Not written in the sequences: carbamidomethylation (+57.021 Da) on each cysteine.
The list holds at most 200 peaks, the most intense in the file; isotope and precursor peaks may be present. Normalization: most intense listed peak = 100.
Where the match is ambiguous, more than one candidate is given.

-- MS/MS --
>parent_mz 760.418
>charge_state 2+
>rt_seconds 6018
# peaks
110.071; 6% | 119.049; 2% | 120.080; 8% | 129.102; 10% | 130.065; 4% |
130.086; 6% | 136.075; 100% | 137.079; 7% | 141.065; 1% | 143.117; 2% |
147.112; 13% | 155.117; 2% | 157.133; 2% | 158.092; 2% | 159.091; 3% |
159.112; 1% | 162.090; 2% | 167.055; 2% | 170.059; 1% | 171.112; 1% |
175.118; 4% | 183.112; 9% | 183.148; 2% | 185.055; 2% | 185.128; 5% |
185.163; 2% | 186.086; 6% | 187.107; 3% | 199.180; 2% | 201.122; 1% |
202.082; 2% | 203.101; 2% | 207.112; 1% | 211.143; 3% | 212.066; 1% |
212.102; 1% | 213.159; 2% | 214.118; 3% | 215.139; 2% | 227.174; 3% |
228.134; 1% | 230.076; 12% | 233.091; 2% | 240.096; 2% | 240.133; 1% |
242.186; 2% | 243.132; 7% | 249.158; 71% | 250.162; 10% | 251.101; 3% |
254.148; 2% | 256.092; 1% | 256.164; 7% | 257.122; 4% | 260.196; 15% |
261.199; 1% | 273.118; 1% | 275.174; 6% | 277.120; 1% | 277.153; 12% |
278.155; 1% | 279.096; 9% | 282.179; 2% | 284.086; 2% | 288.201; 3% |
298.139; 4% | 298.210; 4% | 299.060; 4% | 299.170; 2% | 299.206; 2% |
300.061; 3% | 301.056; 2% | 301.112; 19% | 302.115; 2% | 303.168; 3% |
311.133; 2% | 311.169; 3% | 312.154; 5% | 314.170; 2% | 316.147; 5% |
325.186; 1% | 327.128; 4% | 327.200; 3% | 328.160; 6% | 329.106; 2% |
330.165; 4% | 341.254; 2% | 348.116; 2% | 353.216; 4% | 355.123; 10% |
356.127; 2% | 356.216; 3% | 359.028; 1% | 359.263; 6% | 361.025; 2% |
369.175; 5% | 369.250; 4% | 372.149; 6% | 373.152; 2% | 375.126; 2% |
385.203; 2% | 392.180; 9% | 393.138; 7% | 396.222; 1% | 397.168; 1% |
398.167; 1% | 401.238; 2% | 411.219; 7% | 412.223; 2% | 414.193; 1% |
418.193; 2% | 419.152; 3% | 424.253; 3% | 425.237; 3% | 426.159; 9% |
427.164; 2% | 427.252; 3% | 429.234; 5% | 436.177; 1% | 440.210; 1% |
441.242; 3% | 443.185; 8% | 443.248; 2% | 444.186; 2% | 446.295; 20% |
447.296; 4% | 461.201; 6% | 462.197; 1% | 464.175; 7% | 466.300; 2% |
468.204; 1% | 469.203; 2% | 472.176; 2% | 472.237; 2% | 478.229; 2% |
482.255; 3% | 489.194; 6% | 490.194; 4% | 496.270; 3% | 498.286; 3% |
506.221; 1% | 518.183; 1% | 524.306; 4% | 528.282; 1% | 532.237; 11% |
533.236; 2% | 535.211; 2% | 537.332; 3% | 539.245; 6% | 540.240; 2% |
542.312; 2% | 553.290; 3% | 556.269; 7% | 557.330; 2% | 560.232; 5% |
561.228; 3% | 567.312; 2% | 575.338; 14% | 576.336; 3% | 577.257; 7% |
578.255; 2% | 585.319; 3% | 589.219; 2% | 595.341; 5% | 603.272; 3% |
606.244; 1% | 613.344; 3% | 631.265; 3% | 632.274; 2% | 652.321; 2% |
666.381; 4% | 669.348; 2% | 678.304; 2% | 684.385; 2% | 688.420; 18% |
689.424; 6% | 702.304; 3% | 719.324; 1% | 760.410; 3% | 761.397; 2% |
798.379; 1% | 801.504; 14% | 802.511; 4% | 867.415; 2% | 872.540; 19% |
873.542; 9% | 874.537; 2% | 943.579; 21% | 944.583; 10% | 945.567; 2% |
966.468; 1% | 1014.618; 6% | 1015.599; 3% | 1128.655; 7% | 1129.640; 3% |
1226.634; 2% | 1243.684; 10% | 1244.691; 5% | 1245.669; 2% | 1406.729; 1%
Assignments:
147.112	y1
260.196	y2
359.263	y3
446.295	y4
575.338	y5
688.420	y6
801.504	y7
872.540	y8
943.579	y9
1014.618	y10
1128.655	y11
1243.684	y12
277.153	b2
392.180	b3
506.221	b4
577.257	b5
129.102	y1-H2O
130.086	y1-NH3
242.186	y2-H2O
341.254	y3-H2O
557.330	y5-H2O
613.344	y12-H2O^2
489.194	b4-NH3
560.232	b5-NH3
631.265	b6-NH3
702.304	b7-NH3
249.158	a2
478.229	a4
157.133	internal AI-CO
158.092	internal NA-CO
159.112	internal SV-CO
185.128	internal AI
185.163	internal VI-CO
186.086	internal NA
187.107	internal SV
199.180	internal II-CO
202.082	internal DN-CO
213.159	internal VI
214.118	internal AAA
215.139	internal IE-CO
227.174	internal II
230.076	internal DN
243.132	internal IE
251.101	internal YD-CO
256.164	internal AAI
257.122	internal NAA
279.096	internal YD
298.139	internal ESV-H2O
298.210	internal AII
301.112	internal DNA
312.154	internal IES-H2O
316.147	internal ESV
327.200	internal AAAI
328.160	internal NAAA
330.165	internal IES
356.216	internal IIE
369.250	internal AAII
372.149	internal DNAA
393.138	internal YDN
427.252	internal AIIE
429.234	internal IESV
443.248	internal IIES
464.175	internal YDNA
136.075	immonium Y
137.079	immonium Y isotope
250.162	a2 isotope
261.199	y2 isotope
278.155	b2 isotope
302.115	internal DNA isotope
373.152	internal DNAA isotope
447.296	y4 isotope
490.194	b4-NH3 isotope
576.336	y5 isotope
578.255	b5 isotope
632.274	b6-NH3 isotope
689.424	y6 isotope
802.511	y7 isotope
873.542	y8 isotope
944.583	y9 isotope
1244.691	y12 isotope
Possible identities:
* LYDNAAAIIESVIK (99%)
Mods: none | Bond coverage: 12 of 13 | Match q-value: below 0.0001 | Species: Nitrospira moscoviensis | Stretches of unproven order: L1-Y2

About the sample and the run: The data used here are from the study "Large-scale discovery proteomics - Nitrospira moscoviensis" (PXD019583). This sample is of Nitrospira moscoviensis origin. The sample: run type: fraction series; strain: M-1; genome: NZ_CP011801.1; material: cells; medium: NOB mineral salts medium with nitrite; setting: membrane bioreactor, steady state; extract: soluble protein fraction, high pH reversed-phase fractionated; fraction: high pH fraction 6. The protease here was trypsin. The peptides were measured on Q Exactive.